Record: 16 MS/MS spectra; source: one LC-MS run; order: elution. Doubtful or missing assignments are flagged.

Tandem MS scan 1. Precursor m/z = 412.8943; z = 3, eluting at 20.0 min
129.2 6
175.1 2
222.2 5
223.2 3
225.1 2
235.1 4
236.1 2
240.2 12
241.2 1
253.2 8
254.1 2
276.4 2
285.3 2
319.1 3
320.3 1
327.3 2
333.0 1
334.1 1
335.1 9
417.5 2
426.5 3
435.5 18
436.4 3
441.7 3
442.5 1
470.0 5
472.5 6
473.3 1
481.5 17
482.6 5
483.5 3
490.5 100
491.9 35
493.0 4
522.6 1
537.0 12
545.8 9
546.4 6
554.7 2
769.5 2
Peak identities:
285.3  y4++
441.7  y7++
490.5  y8++
335.1  b6++
129.2  y1-H2O
240.2  b2-H2O
472.5  b8-H2O++
537.0  b9-H2O++
481.5  b8++ or y8-H2O++
Proposed sequence: EKPLAERHEK
Reliability: 0.90
Chemical formula: C53H89N17O17
Calculated monoisotopic mass: 1235.6622 Da
Cleavages seen: 3 of 9
From protein: Formimidoylglutamase (B9G79_09985, A0A1Z3N8R8)

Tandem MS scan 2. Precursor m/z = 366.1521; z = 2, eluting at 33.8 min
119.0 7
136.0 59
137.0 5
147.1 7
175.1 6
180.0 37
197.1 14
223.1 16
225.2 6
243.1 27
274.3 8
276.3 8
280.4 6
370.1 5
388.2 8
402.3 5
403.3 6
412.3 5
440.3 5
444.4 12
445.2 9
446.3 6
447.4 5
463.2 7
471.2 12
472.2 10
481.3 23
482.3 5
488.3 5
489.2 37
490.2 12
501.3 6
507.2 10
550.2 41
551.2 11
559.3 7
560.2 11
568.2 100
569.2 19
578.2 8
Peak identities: none
Proposed sequence: unknown

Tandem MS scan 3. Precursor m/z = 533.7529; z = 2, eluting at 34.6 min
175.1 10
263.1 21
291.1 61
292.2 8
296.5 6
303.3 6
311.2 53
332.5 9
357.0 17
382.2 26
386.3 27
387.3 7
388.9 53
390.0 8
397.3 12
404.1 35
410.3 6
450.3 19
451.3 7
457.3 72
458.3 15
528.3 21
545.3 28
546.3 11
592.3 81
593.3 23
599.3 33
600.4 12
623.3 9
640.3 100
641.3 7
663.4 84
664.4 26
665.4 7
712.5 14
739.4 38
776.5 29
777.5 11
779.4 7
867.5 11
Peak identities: none
Proposed sequence: unknown

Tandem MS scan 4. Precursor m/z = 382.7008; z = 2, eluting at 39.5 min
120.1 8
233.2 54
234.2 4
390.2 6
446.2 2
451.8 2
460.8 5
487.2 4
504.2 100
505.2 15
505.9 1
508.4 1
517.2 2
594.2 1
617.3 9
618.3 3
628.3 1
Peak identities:
390.2  y4
504.2  y5
617.3  y6
446.2  b4
618.3  b6
487.2  y5-NH3
233.2  a2
505.2  y5 iso1
Proposed sequence: FLNAGDK
Reliability: 0.95
Chemical formula: C34H53N9O11
Calculated monoisotopic mass: 763.3865 Da
Cleavages seen: 5 of 6
From protein: Dipeptidyl anminopeptidase (B9G79_06675, A0A1Z3N727)

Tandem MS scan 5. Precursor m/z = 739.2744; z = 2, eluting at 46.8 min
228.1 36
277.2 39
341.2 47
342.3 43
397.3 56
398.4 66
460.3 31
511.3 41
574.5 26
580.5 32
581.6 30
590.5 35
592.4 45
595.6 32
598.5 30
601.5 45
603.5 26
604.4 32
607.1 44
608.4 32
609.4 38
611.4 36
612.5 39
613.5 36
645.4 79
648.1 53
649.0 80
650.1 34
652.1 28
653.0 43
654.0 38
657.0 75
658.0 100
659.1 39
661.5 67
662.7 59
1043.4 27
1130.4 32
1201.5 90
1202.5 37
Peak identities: none
Proposed sequence: no reliable match

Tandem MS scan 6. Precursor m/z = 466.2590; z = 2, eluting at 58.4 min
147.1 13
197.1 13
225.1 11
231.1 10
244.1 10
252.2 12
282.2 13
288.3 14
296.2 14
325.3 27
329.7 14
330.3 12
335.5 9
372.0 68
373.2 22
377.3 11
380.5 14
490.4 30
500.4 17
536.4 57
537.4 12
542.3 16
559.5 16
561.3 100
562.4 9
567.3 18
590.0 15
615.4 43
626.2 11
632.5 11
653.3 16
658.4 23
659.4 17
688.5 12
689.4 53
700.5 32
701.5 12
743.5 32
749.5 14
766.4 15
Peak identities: none
Proposed sequence: none found

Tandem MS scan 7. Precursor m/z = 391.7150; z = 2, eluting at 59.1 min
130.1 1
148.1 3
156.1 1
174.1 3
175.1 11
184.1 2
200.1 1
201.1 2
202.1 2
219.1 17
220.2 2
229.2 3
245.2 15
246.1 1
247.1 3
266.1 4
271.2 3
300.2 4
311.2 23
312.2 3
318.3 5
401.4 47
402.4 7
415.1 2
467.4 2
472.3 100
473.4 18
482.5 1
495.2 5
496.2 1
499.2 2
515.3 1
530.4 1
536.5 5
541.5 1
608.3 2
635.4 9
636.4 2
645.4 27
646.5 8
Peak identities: none
Proposed sequence: none found

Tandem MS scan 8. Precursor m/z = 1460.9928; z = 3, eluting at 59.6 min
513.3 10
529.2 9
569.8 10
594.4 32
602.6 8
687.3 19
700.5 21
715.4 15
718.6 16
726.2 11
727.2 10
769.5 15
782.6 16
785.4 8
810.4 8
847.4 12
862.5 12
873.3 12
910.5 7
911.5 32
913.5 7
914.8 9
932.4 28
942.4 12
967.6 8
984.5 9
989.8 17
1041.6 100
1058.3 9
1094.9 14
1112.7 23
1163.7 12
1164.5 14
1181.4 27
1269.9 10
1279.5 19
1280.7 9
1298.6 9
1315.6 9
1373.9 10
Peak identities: none
Proposed sequence: no peptide assigned

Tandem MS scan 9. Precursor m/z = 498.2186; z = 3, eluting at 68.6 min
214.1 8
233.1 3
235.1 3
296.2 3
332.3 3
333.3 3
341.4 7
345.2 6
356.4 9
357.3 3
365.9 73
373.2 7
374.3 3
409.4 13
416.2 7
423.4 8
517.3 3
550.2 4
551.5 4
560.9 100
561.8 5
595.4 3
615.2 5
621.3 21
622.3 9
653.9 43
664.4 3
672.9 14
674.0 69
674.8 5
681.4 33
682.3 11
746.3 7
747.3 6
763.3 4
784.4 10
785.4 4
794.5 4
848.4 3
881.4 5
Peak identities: none
Proposed sequence: no peptide assigned

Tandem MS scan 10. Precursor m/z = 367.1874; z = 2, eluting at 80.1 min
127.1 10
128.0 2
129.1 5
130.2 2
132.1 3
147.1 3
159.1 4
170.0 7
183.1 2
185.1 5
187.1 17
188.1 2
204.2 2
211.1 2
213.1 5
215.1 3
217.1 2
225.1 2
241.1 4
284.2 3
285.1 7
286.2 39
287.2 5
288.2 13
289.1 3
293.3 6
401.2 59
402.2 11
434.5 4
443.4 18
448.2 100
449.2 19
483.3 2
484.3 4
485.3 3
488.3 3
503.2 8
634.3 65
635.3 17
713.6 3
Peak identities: none
Proposed sequence: unassigned

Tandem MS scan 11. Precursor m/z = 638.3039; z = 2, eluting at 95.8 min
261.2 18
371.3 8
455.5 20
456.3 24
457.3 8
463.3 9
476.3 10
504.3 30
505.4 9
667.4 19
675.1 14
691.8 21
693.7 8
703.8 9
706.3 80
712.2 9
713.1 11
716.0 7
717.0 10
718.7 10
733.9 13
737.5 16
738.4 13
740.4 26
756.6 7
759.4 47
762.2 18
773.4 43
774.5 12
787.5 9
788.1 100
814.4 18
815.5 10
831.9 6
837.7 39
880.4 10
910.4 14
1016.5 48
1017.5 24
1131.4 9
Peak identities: none
Proposed sequence: unassigned

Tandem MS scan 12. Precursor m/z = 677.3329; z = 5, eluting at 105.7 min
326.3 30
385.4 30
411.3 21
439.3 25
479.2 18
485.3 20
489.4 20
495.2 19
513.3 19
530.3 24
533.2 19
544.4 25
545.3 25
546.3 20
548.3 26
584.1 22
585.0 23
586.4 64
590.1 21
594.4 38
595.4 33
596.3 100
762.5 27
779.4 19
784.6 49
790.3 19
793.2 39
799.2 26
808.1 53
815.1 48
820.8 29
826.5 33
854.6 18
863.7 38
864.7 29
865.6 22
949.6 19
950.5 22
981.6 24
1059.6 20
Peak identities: none
Proposed sequence: unknown

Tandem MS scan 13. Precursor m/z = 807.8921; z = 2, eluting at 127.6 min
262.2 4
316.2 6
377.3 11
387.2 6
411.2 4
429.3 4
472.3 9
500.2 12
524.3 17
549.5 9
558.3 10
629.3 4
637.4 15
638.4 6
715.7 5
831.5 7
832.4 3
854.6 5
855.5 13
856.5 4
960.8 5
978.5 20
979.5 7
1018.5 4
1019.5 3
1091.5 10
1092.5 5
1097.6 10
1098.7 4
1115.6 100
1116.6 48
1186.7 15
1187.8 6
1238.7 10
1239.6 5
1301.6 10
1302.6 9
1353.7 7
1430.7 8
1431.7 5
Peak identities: none
Proposed sequence: not identified

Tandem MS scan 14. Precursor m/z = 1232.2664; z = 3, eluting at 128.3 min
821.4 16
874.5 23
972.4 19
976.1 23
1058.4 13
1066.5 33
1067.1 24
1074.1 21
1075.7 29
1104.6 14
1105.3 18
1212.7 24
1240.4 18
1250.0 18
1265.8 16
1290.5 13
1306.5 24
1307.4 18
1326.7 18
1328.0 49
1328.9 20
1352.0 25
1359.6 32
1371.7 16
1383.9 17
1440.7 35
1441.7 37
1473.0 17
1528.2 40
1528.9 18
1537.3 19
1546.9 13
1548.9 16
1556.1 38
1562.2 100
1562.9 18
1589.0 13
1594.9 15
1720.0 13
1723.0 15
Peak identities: none
Proposed sequence: unassigned

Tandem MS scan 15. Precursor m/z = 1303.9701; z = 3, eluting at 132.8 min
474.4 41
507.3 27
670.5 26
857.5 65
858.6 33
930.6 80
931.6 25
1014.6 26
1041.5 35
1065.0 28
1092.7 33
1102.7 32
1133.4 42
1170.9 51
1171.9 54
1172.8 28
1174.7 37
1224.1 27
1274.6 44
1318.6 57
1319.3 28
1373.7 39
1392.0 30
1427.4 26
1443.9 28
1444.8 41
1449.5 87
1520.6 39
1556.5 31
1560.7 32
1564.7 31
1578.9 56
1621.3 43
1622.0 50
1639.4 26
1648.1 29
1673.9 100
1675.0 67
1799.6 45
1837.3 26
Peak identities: none
Proposed sequence: unidentified

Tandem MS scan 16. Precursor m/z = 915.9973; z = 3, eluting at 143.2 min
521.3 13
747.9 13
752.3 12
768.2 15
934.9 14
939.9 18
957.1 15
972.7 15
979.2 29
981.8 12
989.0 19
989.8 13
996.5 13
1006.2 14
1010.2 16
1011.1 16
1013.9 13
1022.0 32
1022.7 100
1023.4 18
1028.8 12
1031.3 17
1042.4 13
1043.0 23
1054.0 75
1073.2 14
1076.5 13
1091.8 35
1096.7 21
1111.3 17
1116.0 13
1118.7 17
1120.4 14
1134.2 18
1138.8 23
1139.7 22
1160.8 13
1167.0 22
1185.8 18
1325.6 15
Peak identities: none
Proposed sequence: unknown

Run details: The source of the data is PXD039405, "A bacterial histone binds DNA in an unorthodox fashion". The sample: organism: Bdellovibrio bacteriovorus; material: cells; extract: sucrose gradient top fraction (soluble cytosolic proteins); method: LTQ Orbitrap Velos, CID, 120 min stepped gradient. The proteins had been digested by trypsin. The method of fragmentation was CID. The fragment scans are low resolution (about ±0.5 m/z).